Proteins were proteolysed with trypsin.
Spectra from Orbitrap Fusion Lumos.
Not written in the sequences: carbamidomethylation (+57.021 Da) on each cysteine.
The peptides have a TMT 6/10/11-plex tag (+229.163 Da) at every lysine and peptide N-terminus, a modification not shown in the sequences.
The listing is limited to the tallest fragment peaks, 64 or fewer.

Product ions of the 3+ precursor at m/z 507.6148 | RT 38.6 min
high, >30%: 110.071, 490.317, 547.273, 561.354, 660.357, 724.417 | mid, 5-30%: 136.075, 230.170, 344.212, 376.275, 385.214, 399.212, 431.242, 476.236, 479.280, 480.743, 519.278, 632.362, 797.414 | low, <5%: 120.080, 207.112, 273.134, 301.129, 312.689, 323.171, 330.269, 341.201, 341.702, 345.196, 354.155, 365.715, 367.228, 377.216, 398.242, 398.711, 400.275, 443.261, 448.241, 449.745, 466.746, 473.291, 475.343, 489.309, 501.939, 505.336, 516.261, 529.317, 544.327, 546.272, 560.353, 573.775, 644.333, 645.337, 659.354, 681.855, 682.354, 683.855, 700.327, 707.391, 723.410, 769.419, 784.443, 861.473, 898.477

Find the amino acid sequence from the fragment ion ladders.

A neutral mass of 1519.823 Da follows from the precursor at m/z 507.6148 with charge 3+.

The y ladder begins at 19.018 (water plus a proton) and is read from the C-terminus:
y1 376.275: +357.257 = K(+229.16)
y2 490.317: +114.042 = N
y3 561.354: +71.037 = A
y4 724.417: +163.063 = Y
y5 861.473: +137.056 = H
From the final y ion to the whole peptide (MH+): 659.36 = a gap, not read here

b series, read from the N-terminus, beginning at a proton (1.007):
b1 345.196: +344.189 = D with the terminal +229.16
b2 476.236: +131.040 = M
b3 547.273: +71.037 = A
b4 660.357: +113.084 = L/I
b5 797.414: +137.057 = H

We match the spectrum to DMALHYANK, calculated mass 1519.822 Da. The steps do not tell L from I, so the letters chosen there are not shown by the ladders.

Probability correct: 0.99
Matched peaks: 110.07 H immonium; 136.08 Y immonium; 230.17 tag ion; 273.13 internal HY-CO; 301.13 internal HY; 345.20 b1; 376.28 y1; 399.21 b5²⁺; 431.24 y5²⁺; 448.24 a2; 473.29 y2-NH3; 476.24 b2; 480.74 b6²⁺; 490.32 y2; 501.94 parent-NH3³⁺; 516.26 b7²⁺; 519.28 a3; 544.33 y3-NH3; 547.27 b3; 561.35 y3; 632.36 a4; 660.36 b4; 707.39 y4-NH3; 724.42 y4; 769.42 a5; 797.41 b5; 861.47 y5